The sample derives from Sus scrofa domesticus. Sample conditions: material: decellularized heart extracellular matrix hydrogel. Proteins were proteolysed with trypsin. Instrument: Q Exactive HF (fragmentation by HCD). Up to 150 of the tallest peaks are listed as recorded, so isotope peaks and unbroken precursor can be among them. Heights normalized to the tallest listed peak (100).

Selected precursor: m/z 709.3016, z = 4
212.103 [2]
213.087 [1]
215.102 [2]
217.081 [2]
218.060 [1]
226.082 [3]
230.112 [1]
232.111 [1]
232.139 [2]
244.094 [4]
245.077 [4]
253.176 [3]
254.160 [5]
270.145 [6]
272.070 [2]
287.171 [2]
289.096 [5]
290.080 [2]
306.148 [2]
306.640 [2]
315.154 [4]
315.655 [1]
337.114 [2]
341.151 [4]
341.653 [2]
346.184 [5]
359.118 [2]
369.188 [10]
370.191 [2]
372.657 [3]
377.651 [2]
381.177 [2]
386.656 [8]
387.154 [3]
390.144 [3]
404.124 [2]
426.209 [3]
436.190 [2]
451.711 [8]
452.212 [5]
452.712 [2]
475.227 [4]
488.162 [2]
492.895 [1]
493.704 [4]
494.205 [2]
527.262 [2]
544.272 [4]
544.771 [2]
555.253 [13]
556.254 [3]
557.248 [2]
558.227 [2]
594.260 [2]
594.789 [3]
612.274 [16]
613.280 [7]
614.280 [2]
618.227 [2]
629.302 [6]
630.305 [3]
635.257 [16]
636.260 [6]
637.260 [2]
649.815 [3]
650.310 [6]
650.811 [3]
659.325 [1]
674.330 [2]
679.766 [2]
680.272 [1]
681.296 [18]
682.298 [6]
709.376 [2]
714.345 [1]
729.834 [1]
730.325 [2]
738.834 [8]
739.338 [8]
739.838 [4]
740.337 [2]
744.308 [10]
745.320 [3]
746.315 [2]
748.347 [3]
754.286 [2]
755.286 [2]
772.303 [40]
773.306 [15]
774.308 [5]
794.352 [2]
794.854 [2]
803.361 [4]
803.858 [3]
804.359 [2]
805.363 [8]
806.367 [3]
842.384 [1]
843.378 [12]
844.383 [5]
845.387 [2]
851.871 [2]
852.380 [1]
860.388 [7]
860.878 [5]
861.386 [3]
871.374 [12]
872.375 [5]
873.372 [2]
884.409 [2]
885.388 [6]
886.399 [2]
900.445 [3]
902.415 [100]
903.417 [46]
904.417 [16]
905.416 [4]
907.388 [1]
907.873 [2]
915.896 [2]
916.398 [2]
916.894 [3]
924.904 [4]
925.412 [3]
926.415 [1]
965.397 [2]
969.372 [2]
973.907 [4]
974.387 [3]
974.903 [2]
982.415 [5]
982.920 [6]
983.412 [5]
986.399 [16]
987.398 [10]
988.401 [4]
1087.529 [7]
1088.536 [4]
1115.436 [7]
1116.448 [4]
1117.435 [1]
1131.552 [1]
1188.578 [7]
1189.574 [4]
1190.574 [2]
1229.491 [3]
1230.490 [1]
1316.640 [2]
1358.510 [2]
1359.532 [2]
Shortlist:
#1 RPDGEGC(cam)VDENEC(cam)QTK(cam)PGIC(cam)ENGR (90%)
Modifications: carbamidomethylation on C7, carbamidomethylation on C13, carbamidomethylation on K16 and carbamidomethylation on C20; Molecular formula: C109H176N38O45S3; Theoretical neutral mass: 2833.1814 Da; Error: -1.4 ppm; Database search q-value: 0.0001; Order not shown by the fragments: R1-P2, G23-R24
Peak identities:
212.103: QT-H2O internal
213.087: PD internal
215.102: VD internal
217.081: DE-CO internal
218.060: GC(cam) internal
226.082: EN-H2O internal
230.112: QT internal
232.139: y2
244.094: EN internal
245.077: DE internal
254.160: b2
272.070: EC(cam)-H2O internal
287.171: TK(cam) internal
289.096: C(cam)Q internal
290.080: EC(cam) internal
306.640: b6^2+
346.184: y3
359.118: DEN internal
369.188: b3
370.191: b3 13C
377.651: b7-H2O^2+
386.656: b7^2+
387.154: b7^2+ 13C
390.144: C(cam)QT internal
404.124: NEC(cam) internal
426.209: b4
436.190: b8^2+
451.711: y8^2+
452.212: y8^2+ 13C
452.712: y8^2+ 13C2
475.227: y4
488.162: DENE internal
492.895: y12^3+
493.704: b9^2+
494.205: b9^2+ 13C
544.272: y9^2+
544.771: y9^2+ 13C
555.253: b5
556.254: b5 13C
558.227: b10^2+
594.260: b6-H2O
594.789: y10^2+
612.274: b6
613.280: b6 13C
614.280: b6 13C2
618.227: y5-NH3
635.257: y5
636.260: y5 13C
637.260: y5 13C2
649.815: y11-H2O^2+
650.310: y11-NH3^2+
650.811: y11-NH3^2+ 13C
679.766: b12^2+
680.272: b12^2+ 13C
729.834: y12-H2O^2+
730.325: y6-H2O
738.834: y12^2+
739.338: y12^2+ 13C
739.838: y12^2+ 13C2
740.337: y12^2+ 13C3
744.308: a7
748.347: y6
754.286: b7-H2O
755.286: b7-NH3
772.303: b7
773.306: b7 13C
774.308: b7 13C2
794.352: y13-H2O^2+
794.854: y13-H2O^2+ 13C
803.361: y13^2+
803.858: y13^2+ 13C
804.359: y13^2+ 13C2
805.363: y7
806.367: y7 13C
843.378: a8
844.383: a8 13C
845.387: a8 13C2
851.871: y14-NH3^2+
852.380: y14-NH3^2+ 13C
860.388: y14^2+
871.374: b8
872.375: b8 13C
873.372: b8 13C2
884.409: y8-H2O
885.388: y8-NH3
902.415: y8
903.417: y8 13C
904.417: y8 13C2
905.416: y8 13C3
915.896: y15-H2O^2+
916.398: y15-H2O^2+ 13C
916.894: y15-H2O^2+ 13C2
924.904: y15^2+
925.412: y15^2+ 13C
969.372: b9-NH3
973.907: y16-NH3^2+
982.415: y16^2+
982.920: y16^2+ 13C
986.399: b9
987.398: b9 13C
988.401: b9 13C2
1087.529: y9
1088.536: y9 13C
1115.436: b10
1116.448: b10 13C
1188.578: y10
1189.574: y10 13C
1190.574: y10 13C2
1229.491: b11
1230.490: b11 13C
1316.640: y11